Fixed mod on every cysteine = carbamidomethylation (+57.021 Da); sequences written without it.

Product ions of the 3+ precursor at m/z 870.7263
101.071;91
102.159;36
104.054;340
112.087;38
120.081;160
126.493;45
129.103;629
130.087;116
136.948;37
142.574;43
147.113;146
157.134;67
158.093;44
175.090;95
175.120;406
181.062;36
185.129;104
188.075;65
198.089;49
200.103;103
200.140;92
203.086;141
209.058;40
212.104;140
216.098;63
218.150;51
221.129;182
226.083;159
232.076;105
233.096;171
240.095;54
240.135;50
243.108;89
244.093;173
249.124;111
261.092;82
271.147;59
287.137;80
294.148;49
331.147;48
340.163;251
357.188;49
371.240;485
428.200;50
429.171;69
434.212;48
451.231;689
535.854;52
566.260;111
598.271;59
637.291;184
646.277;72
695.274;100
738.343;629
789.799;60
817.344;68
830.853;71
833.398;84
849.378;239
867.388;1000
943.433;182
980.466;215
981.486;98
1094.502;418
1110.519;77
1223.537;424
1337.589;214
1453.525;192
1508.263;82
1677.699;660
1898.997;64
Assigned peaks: y1 +R 175.120, y3 +FE 451.231, y4 +D 566.260, y5 +A 637.291, y6 +T 738.343, y7 +E 867.388, y8 +L 980.466, y9 +N 1094.502, y10 +E 1223.537, y11 +N 1337.589, b2 +ME 261.092, b9 943.433, y1-17 158.093, y2-17 287.137, y3-17 434.212, y7-18 849.378, b4-18 428.200, a2 233.096, internal AM-28 175.090, internal QS-18 198.089, internal AQ 200.103, internal AM 203.086, internal PN 212.104, internal QS 216.098, internal NE-18 226.083, internal NQ 243.108, internal NE 244.093, internal MAQ 331.147, internal PNQ 340.163, imm(Q) 101.071, imm(M) 104.054, imm(R-17) 112.087, imm(F) 120.081
Potential peptides:
- MEGKPNQSAMAQNENLETADFER 0.99
Elemental formula: C106H168N32O41S2 | Precursor error: +3.2 ppm | Matched intensity: 62% | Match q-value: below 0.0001 | Protein: DUF4349 domain-containing protein (FUT82_05665, A0A0B7GXD1) | Protein positions: 53-75 | Measured neutral mass: 2609.157 Da | Residues the ladder does not order: M1-E2, G3-A9, M10-Q12, F21-E22

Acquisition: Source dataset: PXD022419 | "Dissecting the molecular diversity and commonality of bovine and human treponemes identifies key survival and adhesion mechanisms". Conditions of this sample: material: cell pellet. Enzyme used for proteolysis: trypsin. Spectrometer: Q Exactive.